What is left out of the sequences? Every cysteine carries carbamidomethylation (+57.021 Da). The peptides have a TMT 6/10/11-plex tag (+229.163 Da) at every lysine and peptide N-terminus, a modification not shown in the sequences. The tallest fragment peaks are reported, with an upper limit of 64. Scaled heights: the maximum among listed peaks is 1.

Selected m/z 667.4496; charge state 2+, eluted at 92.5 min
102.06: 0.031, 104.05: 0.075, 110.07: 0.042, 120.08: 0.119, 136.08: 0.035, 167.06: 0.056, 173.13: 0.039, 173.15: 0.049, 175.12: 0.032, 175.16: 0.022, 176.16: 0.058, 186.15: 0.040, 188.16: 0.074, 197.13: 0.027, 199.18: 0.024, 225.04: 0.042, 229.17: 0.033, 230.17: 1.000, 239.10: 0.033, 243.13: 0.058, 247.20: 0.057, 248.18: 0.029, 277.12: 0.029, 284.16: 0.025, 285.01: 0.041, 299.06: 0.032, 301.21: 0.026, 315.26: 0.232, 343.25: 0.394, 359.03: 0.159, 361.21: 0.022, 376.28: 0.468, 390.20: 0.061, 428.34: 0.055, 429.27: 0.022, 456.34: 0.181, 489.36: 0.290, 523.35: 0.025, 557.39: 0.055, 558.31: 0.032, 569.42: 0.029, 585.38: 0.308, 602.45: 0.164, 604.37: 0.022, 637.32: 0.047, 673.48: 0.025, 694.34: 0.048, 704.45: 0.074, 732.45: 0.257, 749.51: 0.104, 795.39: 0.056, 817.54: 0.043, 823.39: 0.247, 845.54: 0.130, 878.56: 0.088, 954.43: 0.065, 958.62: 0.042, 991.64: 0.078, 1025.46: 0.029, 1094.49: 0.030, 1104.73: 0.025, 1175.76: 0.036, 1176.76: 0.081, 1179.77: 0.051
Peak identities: 376.28 y1 | 489.36 y2 | 602.45 y3 | 749.51 y4 | 878.56 y5 | 991.64 y6 | 343.25 b1 | 456.34 b2 | 585.38 b3 | 732.45 b4 | 845.54 b5 | 958.62 b6 | 315.26 a1 | 428.34 a2 | 557.39 a3 | 704.45 a4 | 817.54 a5 | 243.13 int IE | 277.12 int EF | 390.20 int IEF | 102.06 Imm-E | 120.08 Imm-F | 230.17 cleaved tag
Ranked matches:
1. LIEFLLK - confident, 99%
Modifications: only the fixed ones
Molecular formula: C60[13C]8H114N10[15N]2O14
Intensity explained: 69%
Backbone bonds with an ion: 6 of 6
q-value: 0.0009
Protein match: Serine/threonine-protein phosphatase 6 regulatory subunit 3 (Ppp6r3, Q922D4)
Location: 44-50
Organism: Mus musculus
Precursor neutral mass: 1332.885 Da
Residues the ladder does not order: none

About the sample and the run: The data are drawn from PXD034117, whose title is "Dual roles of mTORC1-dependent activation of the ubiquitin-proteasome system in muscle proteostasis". Derived from Mus musculus. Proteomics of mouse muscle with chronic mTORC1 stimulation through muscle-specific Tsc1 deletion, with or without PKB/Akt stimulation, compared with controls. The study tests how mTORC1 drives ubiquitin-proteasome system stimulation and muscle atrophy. The sample: material: skeletal muscle. Cleaved with trypsin. The instrument was Q Exactive HF.